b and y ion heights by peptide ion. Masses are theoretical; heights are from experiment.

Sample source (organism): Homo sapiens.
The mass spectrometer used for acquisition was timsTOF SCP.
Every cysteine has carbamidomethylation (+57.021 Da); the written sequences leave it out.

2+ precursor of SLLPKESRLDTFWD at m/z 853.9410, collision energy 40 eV
[314.207, 69%] b3;
[320.124, 74%] y2;
[668.398, 76%] b6;
[683.267, 29%] y5;
[755.430, 100%] b7;
[1024.615, 23%] b9;
[1039.484, 23%] y8;
[1139.642, 23%] b10;
[1387.758, 48%] b12;
[1393.675, 47%] y11

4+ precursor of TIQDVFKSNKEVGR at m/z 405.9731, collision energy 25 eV
[294.677, 53%] y5++;
[331.209, 90%] y3;
[351.698, 100%] y6++;
[460.248, 48%] b8++;
[460.251, 24%] y4;
[532.796, 78%] y9++;
[639.844, 53%] y11++;
[695.372, 50%] b12++;
[789.421, 40%] y7;
[917.516, 40%] y8

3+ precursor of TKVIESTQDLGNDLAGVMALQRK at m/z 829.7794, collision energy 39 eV
[230.150, 36%] b2;
[272.682, 61%] y4++;
[329.218, 58%] b3;
[431.272, 37%] y3;
[442.302, 45%] b4;
[444.245, 41%] b8++;
[487.284, 76%] y9++;
[501.759, 44%] b9++;
[543.826, 54%] y10++;
[544.357, 100%] y4;
[571.345, 63%] b5;
[586.812, 49%] b11++;
[615.394, 8%] y5;
[643.833, 8%] b12++;
[686.872, 56%] y13++;
[701.346, 72%] b13++;
[743.414, 63%] y14++;
[746.434, 90%] y6;
[800.927, 55%] y15++;
[821.918, 20%] b16++;
[845.503, 54%] y7;
[887.483, 54%] b8;
[902.524, 43%] y8;
[915.481, 19%] y17++;
[973.561, 74%] y9;
[1002.510, 66%] b9;
[1023.518, 66%] y19++;
[1080.060, 52%] y20++;
[1086.645, 17%] y10;
[1115.594, 17%] b10;
[1129.594, 33%] y21++;
[1172.616, 33%] b11

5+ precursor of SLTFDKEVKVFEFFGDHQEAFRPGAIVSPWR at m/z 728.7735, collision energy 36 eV
[524.787, 100%] b9++;
[545.283, 42%] y4;
[644.352, 56%] y5;
[692.361, 47%] b6;
[807.431, 63%] y14++;
[821.404, 23%] b7;
[875.960, 53%] y15++;
[961.985, 66%] y17++;
[982.547, 41%] y9;
[1109.053, 22%] y19++

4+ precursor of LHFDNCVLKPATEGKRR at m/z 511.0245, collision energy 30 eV
[251.150, 53%] b2;
[331.220, 24%] y2;
[373.717, 45%] y6++;
[394.163, 25%] b6++;
[398.219, 94%] b3;
[409.236, 53%] y7++;
[457.762, 63%] y8++;
[459.315, 22%] y3;
[513.246, 22%] b4;
[516.336, 55%] y4;
[521.809, 57%] y9++;
[578.352, 100%] y10++;
[627.289, 29%] b5;
[627.886, 14%] y11++;
[648.332, 34%] b11++;
[746.427, 19%] y6;
[764.922, 18%] y13++;
[787.319, 6%] b6;
[817.464, 12%] y7;
[886.388, 34%] b7;
[895.970, 27%] y15++;
[914.517, 50%] y8

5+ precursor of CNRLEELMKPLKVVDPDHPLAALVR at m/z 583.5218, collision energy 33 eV
[438.774, 62%] y8++;
[529.346, 60%] y5;
[642.430, 73%] y6;
[673.309, 82%] b5;
[692.857, 42%] b11++;
[739.482, 100%] y7;
[802.351, 11%] b6;
[915.435, 28%] b7;
[1046.476, 50%] b8

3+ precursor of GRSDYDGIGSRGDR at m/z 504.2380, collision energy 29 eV
[324.165, 65%] y6++;
[347.167, 50%] y3;
[409.217, 85%] y8++;
[416.189, 100%] b4;
[461.207, 53%] b9++;
[503.268, 42%] y4;
[548.263, 82%] y10++;
[579.252, 26%] b5;
[605.776, 77%] y11++;
[647.322, 25%] y6;
[649.292, 47%] y12++;
[668.797, 62%] b13++;
[694.279, 55%] b6;
[751.301, 84%] b7

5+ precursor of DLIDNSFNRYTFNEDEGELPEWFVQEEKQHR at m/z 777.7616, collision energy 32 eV
[229.118, 32%] b2;
[312.178, 22%] y2;
[342.202, 16%] b3;
[440.236, 22%] y3;
[457.229, 24%] b4;
[527.275, 31%] y8++;
[538.262, 56%] b9++;
[568.331, 13%] y4;
[571.272, 36%] b5;
[600.810, 35%] y9++;
[670.318, 11%] b11++;
[693.849, 22%] y10++;
[697.374, 24%] y5;
[743.852, 25%] b12++;
[758.371, 11%] y11++;
[800.873, 36%] b13++;
[806.897, 100%] y12++;
[826.417, 42%] y6;
[863.439, 25%] y13++;
[865.394, 22%] b14++;
[927.960, 22%] y14++;
[954.475, 11%] y7;
[956.471, 41%] y15++;
[987.429, 24%] b16++;
[1015.940, 14%] b17++;
[1200.612, 18%] y9;
[1238.580, 31%] b10

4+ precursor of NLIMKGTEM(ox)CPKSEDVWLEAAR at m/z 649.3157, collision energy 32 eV
[246.156, 35%] y2;
[317.193, 63%] y3;
[341.218, 19%] b3;
[373.203, 32%] y6++;
[446.236, 90%] y4;
[472.259, 30%] b4;
[559.320, 100%] y5;
[597.769, 31%] b10++;
[745.399, 30%] y6;
[780.877, 37%] y13++;
[818.381, 37%] b14++;
[844.468, 16%] y7;
[875.894, 22%] b15++;
[925.428, 18%] b16++;
[969.440, 7%] y16++;
[1175.569, 18%] y10

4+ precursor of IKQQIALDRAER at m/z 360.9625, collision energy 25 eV
[266.154, 95%] y4++;
[304.162, 15%] y2;
[370.245, 43%] b3;
[375.199, 13%] y3;
[380.209, 41%] y6++;
[415.728, 100%] y7++;
[472.270, 56%] y8++;
[498.303, 23%] b4;
[531.300, 32%] y4;
[536.299, 30%] y9++;
[569.341, 28%] b10++;
[600.328, 73%] y10++;
[830.448, 13%] y7

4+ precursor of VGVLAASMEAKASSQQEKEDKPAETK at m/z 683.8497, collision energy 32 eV
[256.166, 62%] b3;
[337.198, 88%] y6++;
[369.250, 89%] b4;
[523.280, 100%] y9++;
[545.293, 48%] y5;
[608.324, 27%] b13++;
[673.388, 32%] y6;
[759.376, 29%] y13++;
[788.415, 60%] y7;
[802.892, 74%] y14++;
[838.410, 56%] y15++;
[908.467, 40%] b18++;
[917.457, 54%] y8;
[937.976, 60%] y17++;
[1002.498, 62%] y18++;
[1045.552, 52%] y9

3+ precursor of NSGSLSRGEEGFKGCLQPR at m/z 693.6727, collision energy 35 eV
[272.172, 20%] y2;
[346.136, 42%] b4;
[400.230, 36%] y3;
[429.734, 79%] y7++;
[503.269, 53%] y8++;
[513.314, 24%] y4;
[596.301, 44%] y10++;
[673.345, 51%] y5;
[675.326, 55%] b13++;
[689.333, 40%] y12++;
[730.366, 100%] y6;
[810.899, 36%] y14++;
[858.461, 40%] y7;
[867.441, 62%] y15++;
[888.417, 18%] b9;
[910.957, 44%] y16++;
[939.468, 34%] y17++;
[982.984, 8%] y18++;
[1017.460, 31%] b10;
[1074.481, 40%] b11